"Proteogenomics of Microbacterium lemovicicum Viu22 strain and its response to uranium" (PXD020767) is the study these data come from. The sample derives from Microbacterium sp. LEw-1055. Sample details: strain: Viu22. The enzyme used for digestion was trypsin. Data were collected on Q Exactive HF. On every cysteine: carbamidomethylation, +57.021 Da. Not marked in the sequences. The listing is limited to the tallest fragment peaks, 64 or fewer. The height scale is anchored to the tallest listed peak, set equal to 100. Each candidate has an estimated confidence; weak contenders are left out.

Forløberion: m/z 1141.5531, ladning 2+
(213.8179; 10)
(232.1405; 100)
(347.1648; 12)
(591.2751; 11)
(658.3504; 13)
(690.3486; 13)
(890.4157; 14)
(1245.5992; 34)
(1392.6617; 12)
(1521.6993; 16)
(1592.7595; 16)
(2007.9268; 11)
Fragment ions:
y(2) +GR: 232.1405
y(3) +D: 347.1648
y(6) +PTI: 658.3504
y(12): 1245.5992
y(13) +F: 1392.6617
y(14) +E: 1521.6993
y(15) +A: 1592.7595
b(5): 591.2751
b(6) +V: 690.3486
b(8) +AE: 890.4157
Best candidate: KFAEDVAEFGTVESNPTIDGR (confidence 0.90)
Elemental formula: C99H152N26O36; Calculated monoisotopic mass: 2281.0863 Da; Bonds covered: 8 of 20; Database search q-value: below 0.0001; Observed mass: 2281.092 Da